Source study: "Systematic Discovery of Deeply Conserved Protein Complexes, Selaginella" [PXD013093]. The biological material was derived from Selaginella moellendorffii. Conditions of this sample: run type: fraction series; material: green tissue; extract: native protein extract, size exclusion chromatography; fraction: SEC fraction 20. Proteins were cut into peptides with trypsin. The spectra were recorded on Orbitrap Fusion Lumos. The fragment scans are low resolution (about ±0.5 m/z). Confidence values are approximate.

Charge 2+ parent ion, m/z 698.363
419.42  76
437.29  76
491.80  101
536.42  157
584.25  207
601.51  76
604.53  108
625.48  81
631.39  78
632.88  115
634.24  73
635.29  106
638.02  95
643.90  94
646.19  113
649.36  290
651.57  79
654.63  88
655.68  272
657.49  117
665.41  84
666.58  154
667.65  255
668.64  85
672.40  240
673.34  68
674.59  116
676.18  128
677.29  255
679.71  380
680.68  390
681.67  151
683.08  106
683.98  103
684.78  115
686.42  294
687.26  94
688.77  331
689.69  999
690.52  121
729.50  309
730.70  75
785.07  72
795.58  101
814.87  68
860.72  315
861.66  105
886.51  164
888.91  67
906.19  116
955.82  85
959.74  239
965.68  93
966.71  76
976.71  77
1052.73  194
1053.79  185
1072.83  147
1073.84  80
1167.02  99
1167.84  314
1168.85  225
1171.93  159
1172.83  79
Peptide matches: {"SHVIVMGATNRPN": "firm, 99%"}
Theoretical neutral mass: 1394.7089 Da; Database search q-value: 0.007; Neutral mass: 1394.711 Da; Residues the ladder does not order: S1-H2, T9-R11, P12-N13
What each peak is: 419.42: b4-H2O, 437.29: b4, 536.42: b5, 601.51: y5, 667.65: b6, 668.64: b6 13C, 672.40: y6, 673.34: y6 13C, 689.69: prec-H2O^2, 729.50: y7, 730.70: y7 13C, 795.58: b8, 860.72: y8, 861.66: y8 13C, 959.74: y9, 1072.83: y10, 1073.84: y10 13C, 1167.02: b11, 1171.93: y11, 1172.83: y11 13C